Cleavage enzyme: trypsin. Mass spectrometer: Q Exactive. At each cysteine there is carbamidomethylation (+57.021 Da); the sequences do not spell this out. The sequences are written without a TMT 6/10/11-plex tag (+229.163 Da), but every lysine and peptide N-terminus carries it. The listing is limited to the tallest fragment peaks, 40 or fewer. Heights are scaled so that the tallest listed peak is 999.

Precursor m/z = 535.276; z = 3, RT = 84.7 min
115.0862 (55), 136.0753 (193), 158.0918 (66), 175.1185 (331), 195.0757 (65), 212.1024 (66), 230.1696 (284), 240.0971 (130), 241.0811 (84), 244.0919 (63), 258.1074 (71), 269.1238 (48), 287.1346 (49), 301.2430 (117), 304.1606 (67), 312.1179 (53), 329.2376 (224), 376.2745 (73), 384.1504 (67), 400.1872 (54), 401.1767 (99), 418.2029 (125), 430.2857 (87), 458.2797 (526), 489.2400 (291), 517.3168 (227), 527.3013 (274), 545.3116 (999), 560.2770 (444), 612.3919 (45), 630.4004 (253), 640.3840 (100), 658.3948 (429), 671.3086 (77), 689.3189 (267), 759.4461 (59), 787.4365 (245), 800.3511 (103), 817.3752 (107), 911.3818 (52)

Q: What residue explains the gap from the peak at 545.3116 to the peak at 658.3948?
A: The gap comes to 113.0832. The residue that fits is leucine or isoleucine (L/I), residue mass 113.0841.

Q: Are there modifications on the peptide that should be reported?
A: Nope.

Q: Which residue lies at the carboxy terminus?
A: Arginine (R)

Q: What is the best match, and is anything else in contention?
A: VESLEQEAANER
Estimated probability: 0.99

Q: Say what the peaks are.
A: 175.12 y(1); 304.16 y(2); 418.20 y(3); 489.24 y(4); 560.28 y(5); 689.32 y(6); 817.38 y(7); 329.24 b(1); 458.28 b(2); 545.31 b(3); 658.39 b(4); 787.44 b(5); 158.09 y(1)-NH3; 287.13 y(2)-NH3; 401.18 y(3)-NH3; 671.31 y(6)-H2O; 800.35 y(7)-NH3; 527.30 b(3)-H2O; 640.38 b(4)-H2O; 301.24 a(1); 430.29 a(2); 517.32 a(3); 630.40 a(4); 759.45 a(5); 240.10 internal EQ-H2O; 244.09 internal NE; 258.11 internal EQ; 230.17 cleaved tag